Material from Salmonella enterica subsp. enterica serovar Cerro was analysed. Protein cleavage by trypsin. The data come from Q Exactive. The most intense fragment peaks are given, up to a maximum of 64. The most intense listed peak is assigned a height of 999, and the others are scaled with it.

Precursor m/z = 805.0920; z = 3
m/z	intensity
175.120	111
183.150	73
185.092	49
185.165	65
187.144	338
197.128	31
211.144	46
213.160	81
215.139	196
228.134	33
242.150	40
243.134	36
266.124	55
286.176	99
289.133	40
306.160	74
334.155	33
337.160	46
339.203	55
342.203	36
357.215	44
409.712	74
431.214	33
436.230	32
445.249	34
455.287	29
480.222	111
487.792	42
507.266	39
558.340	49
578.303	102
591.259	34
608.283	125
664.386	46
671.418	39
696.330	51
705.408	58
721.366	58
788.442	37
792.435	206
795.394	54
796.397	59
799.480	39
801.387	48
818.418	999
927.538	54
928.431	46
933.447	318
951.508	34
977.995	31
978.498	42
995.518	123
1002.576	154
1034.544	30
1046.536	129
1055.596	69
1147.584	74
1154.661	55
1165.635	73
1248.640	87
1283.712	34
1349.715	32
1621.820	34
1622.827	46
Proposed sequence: TLAAVAHQPLYTTLDPLQSMSR
Probability: 0.98
Not ruled out: n/a
Mods: none
Molecular formula: C106H173N29O33S
Error: +2.9 ppm
Bonds covered: 16 of 21
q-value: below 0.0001
What each peak is:
175.120  y1
183.150  internal-PL-CO
187.144  a2
197.128  b2-H2O
211.144  internal-PL
215.139  b2
242.150  internal-LQ
266.124  internal-HQ
286.176  b3
337.160  internal-AHQ
339.203  b4-H2O
357.215  b4
409.712  y7 2+
431.214  internal-TTLD
436.230  internal-VAHQ
445.249  b9 2+
480.222  y4
591.259  y5-NH3
608.283  y5
664.386  b7
721.366  y6
792.435  b8
801.387  y7-NH3
818.418  y7
933.447  y8
1002.576  b10
1046.536  y9
1147.584  y10
1165.635  b11
1248.640  y11
1349.715  b13-H2O
1621.820  y14
1622.827  y14 isotope